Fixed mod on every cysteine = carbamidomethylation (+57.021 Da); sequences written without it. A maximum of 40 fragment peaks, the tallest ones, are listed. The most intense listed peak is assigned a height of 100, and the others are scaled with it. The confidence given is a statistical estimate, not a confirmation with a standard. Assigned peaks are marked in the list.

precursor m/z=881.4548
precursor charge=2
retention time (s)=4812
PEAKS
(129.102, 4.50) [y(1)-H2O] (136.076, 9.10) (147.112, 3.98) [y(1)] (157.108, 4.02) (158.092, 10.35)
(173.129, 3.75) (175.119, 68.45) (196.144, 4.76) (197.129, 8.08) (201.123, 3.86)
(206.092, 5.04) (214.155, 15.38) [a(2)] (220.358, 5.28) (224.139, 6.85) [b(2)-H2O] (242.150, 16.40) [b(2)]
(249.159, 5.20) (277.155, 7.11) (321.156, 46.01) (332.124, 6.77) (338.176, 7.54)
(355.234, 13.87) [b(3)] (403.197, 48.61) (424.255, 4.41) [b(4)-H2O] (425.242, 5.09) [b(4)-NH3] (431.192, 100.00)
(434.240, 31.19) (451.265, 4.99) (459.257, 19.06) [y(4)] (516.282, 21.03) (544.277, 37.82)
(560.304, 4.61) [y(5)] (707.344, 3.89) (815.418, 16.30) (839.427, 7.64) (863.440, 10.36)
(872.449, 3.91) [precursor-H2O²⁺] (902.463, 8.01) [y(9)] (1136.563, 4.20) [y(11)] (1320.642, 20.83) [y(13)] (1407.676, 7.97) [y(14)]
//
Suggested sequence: QLLSPSSFSPSATPSQK
Reliability: secure, 99%
Competing matches: nothing close
Formula: C77H124N20O27; Monoisotopic mass: 1760.8945 Da; Explained intensity: 23%; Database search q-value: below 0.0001; Source protein: DNA polymerase alpha subunit B (Pola2, P33611); Species: Mus musculus; Stretches of unproven order: Q1-L2, P5-S6, S7-F8, S9-A12, P14-Q16

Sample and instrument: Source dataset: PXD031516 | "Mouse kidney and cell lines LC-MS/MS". Source species: Mus musculus. Conditions of this sample: genotype: wild type. enzyme=trypsin. Ion dissociation was performed by HCD.